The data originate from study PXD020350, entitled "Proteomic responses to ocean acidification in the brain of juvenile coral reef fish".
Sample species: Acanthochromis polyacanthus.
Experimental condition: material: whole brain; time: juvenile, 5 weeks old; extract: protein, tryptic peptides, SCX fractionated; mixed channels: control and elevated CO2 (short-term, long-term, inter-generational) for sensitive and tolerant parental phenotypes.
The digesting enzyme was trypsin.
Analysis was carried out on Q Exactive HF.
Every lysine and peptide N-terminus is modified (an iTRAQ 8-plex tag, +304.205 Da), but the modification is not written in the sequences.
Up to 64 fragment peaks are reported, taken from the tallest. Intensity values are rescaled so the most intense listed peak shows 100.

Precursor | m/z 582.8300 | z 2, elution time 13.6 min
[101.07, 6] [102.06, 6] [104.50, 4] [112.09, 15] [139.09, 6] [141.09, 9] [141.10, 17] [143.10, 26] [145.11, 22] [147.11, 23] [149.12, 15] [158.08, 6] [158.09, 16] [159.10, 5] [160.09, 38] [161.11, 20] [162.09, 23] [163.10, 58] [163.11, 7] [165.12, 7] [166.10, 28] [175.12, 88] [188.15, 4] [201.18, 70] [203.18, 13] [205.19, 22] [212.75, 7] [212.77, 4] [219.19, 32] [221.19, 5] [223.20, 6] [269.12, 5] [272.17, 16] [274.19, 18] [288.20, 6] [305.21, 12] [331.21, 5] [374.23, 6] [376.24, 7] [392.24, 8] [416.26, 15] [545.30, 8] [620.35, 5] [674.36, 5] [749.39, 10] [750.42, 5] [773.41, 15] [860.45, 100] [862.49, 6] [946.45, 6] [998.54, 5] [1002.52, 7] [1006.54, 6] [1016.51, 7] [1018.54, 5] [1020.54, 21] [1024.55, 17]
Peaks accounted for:
| m/z | ion |
|---|---|
| 175.12 | y(1) |
| 416.26 | y(3) |
| 545.30 | y(4) |
| 773.41 | y(6) |
| 392.24 | b(1) |
| 620.35 | b(3) |
| 862.49 | b(5) |
| 158.09 | y(1)-NH3 |
| 101.07 | immonium Q |
| 102.06 | immonium E |
| 112.09 | immonium R-NH3 |
| 305.21 | cleaved tag |
Call: SVEELQR (0.95)
Mods: only the fixed ones
Formula: C42[13C]7H85N14[15N]O17
Precursor mass error: +0.1 ppm
Bonds covered: 5 of 6